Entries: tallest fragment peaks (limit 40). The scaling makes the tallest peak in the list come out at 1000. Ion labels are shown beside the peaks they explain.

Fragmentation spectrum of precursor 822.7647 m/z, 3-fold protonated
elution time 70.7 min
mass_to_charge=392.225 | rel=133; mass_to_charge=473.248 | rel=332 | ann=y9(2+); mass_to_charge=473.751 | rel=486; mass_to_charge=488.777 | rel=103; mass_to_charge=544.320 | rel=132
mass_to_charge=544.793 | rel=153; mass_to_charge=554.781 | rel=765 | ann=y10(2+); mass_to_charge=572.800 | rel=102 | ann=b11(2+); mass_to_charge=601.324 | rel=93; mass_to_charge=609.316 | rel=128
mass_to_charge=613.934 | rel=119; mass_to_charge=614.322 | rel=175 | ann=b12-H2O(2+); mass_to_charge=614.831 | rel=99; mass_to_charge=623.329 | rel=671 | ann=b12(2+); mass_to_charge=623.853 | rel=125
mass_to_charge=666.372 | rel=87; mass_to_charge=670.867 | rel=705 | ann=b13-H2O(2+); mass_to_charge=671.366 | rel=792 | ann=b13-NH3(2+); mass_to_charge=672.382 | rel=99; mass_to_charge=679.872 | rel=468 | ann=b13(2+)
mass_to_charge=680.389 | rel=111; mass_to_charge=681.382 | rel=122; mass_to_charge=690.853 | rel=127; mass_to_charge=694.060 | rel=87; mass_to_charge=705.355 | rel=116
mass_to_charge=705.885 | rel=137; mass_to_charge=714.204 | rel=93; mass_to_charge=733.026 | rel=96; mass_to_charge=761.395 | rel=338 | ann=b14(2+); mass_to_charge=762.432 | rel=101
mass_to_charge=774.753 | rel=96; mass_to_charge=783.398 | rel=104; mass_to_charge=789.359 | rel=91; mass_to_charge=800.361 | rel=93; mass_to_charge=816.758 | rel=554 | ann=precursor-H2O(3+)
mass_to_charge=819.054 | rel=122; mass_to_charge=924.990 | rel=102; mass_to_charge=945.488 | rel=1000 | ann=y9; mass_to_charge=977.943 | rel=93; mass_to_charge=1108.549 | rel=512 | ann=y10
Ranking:
1. KLN[Deamidated]GIDFLGQGTIYPDIVESGTK - weak, 40%
2. KLNGIDFLGQ[Deamidated]GTIYPDIVESGTK - very weak, 10%
Localization is not certain.
Measured neutral mass: 2465.272 Da

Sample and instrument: The digest was prepared with trypsin. Data acquired on timsTOF Pro.